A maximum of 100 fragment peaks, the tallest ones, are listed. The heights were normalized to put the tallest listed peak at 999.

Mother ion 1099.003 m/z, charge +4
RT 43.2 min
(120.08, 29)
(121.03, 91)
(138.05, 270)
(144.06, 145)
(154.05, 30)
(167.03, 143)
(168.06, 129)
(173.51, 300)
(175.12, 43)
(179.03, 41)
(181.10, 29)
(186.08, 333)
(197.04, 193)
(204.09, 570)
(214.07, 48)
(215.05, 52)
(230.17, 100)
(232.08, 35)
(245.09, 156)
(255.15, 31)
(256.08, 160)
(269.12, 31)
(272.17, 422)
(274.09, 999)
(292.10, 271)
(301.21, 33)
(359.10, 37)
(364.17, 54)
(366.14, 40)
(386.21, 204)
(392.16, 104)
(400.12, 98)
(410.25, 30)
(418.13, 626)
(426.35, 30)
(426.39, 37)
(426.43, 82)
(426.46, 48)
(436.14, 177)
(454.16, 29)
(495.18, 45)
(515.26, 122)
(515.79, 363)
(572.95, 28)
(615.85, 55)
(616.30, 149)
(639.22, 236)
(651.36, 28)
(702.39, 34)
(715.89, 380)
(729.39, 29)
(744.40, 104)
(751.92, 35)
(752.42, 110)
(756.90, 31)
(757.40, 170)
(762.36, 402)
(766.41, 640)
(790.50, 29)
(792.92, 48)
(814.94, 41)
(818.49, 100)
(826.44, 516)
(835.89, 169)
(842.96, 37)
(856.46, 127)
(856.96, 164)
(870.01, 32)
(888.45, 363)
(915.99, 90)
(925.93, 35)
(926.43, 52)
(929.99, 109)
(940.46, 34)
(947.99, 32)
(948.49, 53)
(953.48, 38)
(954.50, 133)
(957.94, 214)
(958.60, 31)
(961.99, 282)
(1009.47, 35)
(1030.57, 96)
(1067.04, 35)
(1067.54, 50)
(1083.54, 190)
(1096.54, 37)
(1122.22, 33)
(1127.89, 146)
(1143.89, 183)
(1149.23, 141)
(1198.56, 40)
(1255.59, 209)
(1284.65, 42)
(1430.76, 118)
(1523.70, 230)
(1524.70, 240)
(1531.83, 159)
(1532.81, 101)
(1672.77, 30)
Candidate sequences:
- (tmt)-AC(cam)K(tmt)PDLSAETPM(ox)FPGNGDEQPLTENPR plus O-linked sugar of composition HexNAc1Hex1NeuAc2 (+947.323 Da), site not determined: 0.90
Measured neutral mass: 4391.983 Da
Assignments: {"y1+ +R": 175.12, "y2+ +P": 272.17, "y3+ +N": 386.21, "y4+ +E": 515.26, "y5+ +T": 616.30, "y6+ +L": 729.39, "y7+ +P": 826.44, "y8+ +Q": 954.50, "y9+ +E": 1083.54, "y10+ +D": 1198.56, "y11+ +G": 1255.59, "y14+ +PGN": 1523.70, "y14++": 762.36, "y15++ +F": 835.89, "y17++ +PM(ox)": 957.94, "b1+ +(tmt)-A": 301.21, "b3+ +C(cam)K(tmt)": 818.49, "b5+ +PD": 1030.57, "b5++": 515.79, "b7++ +LS": 615.85, "b8++ +A": 651.36, "b9+ +E": 1430.76, "b9++": 715.89, "b10++ +T": 766.41, "b11++ +P": 814.94, "b12++ +M(ox)": 888.45, "b13++ +F": 961.99, "y2-NH3+": 255.15, "y17-CH4SO++": 925.93, "b10-H2O++": 757.40, "b13-NH3++": 953.48, "a3+": 790.50, "HexNAc fragment oxonium": 138.05, "HexNAc fragment oxonium": 144.06, "HexNAc-2H2O oxonium": 168.06, "HexNAc-H2O oxonium": 186.08, "HexNAc oxonium": 204.09, "NeuAc-H2O oxonium": 274.09, "NeuAc oxonium": 292.10, "HexHexNAc oxonium": 366.14, "Y0+++": 1149.23, "int(PM(ox))": 245.09, "int(PGN)": 269.12, "int(PM(ox)F)": 392.16, "immonium F": 120.08, "whole tag": 230.17, "y17-CH4SO++ isotope": 926.43, "y14+ isotope": 1524.70}

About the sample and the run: The sample was taken from Homo sapiens. Digested with trypsin. Note that the data were acquired on LTQ Orbitrap with HCD fragmentation.